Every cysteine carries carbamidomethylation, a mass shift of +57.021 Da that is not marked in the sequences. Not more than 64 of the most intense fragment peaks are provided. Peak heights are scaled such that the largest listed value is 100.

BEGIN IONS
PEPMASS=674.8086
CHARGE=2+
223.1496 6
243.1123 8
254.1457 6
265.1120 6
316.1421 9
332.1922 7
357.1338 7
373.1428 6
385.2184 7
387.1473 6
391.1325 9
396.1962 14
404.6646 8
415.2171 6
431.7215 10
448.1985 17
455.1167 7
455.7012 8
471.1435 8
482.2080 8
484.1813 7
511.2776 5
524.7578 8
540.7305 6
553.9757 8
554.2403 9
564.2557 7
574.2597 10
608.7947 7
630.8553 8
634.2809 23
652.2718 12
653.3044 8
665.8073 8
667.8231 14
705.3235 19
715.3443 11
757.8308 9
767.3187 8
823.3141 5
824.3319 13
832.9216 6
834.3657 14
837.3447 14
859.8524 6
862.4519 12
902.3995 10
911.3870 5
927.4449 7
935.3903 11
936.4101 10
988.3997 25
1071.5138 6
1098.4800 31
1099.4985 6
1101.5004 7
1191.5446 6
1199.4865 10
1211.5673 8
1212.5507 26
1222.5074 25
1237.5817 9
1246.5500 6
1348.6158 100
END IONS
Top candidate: HLYTEAWDADK, probability 99%
Mods: none
Elemental formula: C61H85N15O20
Precursor mass error: -5.1 ppm
Backbone bonds with an ion: 5 of 10
Species: Mus musculus
Residues the ladder does not order: Y3-T4, W7-K11
Explained peaks: {"634.2809": "y5", "665.8073": "precursor-H2O++", "705.3235": "y6", "715.3443": "b6", "834.3657": "y7", "1098.4800": "y9", "1211.5673": "y10", "1348.6158": "precursor"}

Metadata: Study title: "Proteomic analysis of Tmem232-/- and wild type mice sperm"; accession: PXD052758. Derived from Mus musculus. The study asks how loss of the transmembrane protein TMEM232 causes immotile, malformed sperm and male infertility in mice. Sperm from caudal epididymides of three Tmem232 knockout and three wild-type adult mice were compared by TMT-labelled quantitative proteomics. Conditions of this sample: material: sperm from caudal epididymis; time: 8 weeks old; multiplexed genotypes: Tmem232 knockout and wild type. Digestion of the proteins employed trypsin. MS used: timsTOF Pro. Peaks come from MaxQuant's processed lists, in which most multiply charged fragments are given as 1+.